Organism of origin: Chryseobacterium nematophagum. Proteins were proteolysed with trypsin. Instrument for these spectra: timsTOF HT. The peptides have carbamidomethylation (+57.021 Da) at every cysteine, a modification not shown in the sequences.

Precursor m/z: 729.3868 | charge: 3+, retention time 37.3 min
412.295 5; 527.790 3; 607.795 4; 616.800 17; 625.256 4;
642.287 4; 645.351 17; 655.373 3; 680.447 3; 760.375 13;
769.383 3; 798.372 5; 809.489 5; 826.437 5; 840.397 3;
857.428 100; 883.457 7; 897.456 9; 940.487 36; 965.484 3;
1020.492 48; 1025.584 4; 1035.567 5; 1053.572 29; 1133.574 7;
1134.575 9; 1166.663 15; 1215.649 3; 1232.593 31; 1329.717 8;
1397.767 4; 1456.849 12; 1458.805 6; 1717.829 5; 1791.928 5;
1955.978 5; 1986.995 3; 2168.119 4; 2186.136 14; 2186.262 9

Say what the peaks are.
- b(4), 412.30
- y(5), 645.35
- b(7), 655.37
- y(6), 760.38
- b(9), 826.44
- y(7)-NH3, 840.40
- y(7), 857.43
- b(10), 883.46
- b(11), 940.49
- y(8), 1020.49
- b(12)-H2O, 1035.57
- b(12), 1053.57
- y(9), 1133.57
- y(9) isotope, 1134.58
- b(13), 1166.66
- b(14), 1329.72
- y(16), 1717.83
- b(18), 1791.93
- y(19), 1987.00
- precursor, 2186.14

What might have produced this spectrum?
1) KAVIGGEGNGGIIYPDLHYGR (0.99)

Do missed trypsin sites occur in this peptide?
Missed after K1; count 1.

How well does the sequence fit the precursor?
m/z calculated: 729.3833. Resulting error: +4.8 ppm.